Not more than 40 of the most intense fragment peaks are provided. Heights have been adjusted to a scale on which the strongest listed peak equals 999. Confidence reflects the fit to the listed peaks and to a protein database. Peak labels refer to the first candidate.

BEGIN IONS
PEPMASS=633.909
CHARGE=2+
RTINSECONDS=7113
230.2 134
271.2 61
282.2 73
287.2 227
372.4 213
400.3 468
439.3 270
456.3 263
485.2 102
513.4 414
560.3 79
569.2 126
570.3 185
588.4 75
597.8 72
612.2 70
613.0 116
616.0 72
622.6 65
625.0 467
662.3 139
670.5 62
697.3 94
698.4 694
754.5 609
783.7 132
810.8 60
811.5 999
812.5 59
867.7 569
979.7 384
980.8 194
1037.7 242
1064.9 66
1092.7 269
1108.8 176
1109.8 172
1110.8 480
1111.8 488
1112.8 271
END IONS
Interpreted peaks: 456.3 y4 | 697.3 y6 +QL | 754.5 y7 +G | 867.7 y8 +L | 287.2 b1 +(tmt)-G | 400.3 b2 +L | 513.4 b3 +L | 570.3 b4 +G | 698.4 b5 +Q | 811.5 b6 +L | 979.7 b8 +PA | 1092.7 b9 +L | 271.2 y2-NH3 | 439.3 y4-NH3 | 372.4 a2 | 670.5 a5 | 625.0 p-H2O(2+) | 812.5 b6+i
Top hit: (tmt)-GLLGQLPALR
ID confidence: 0.99
PTMs: a TMT 6/10/11-plex tag on the N-terminus
Elemental formula: C55[13C]4H104N15[15N]O14
Monoisotopic mass: 1265.8022 Da
Explained intensity: 65%
Cleavages seen: 8 of 9
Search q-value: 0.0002
Species: Paratrimastix pyriformis
Residues whose order the peaks leave open: P7-A8

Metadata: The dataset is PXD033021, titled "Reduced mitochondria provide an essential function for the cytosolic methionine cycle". This one is from Paratrimastix pyriformis. Recorded for this sample: material: cells; tmt channels: differential centrifugation subcellular fractions (LOPIT). Proteins were subjected to digestion with trypsin. Instrument: Orbitrap Fusion; fragmentation: CID. Expect fragment mass errors of up to 0.5 m/z.